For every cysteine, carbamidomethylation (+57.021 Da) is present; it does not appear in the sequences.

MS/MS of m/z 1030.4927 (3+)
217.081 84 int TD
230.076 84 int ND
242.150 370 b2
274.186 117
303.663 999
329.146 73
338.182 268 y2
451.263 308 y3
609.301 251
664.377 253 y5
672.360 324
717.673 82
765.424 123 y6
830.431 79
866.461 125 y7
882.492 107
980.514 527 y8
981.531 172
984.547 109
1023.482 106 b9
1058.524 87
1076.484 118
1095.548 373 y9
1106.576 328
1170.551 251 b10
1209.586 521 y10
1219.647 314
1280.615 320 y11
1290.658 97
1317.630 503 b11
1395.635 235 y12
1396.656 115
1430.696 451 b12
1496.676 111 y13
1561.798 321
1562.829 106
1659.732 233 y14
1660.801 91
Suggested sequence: LQMDLLGHDFFIYTDANDNTTNVLYR
Match probability: 0.99
Elemental formula: C138H205N35O44S; Explained intensity: 57%; Bond coverage: 16 of 25; From protein: Ribosome hibernation promoting factor (raiA, A0AAX1K1E3); Protein positions: 145-170; Residues whose order the peaks leave open: L1-Q2, M3-D9, N22-V23, Y25-R26

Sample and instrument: The analysed material came from Streptococcus mutans serotype C. Sample conditions: material: cytoplasmic membrane; medium: Terleckyj defined medium; genotype: wild type. Digestion enzyme: trypsin. Source instrument: Q Exactive HF.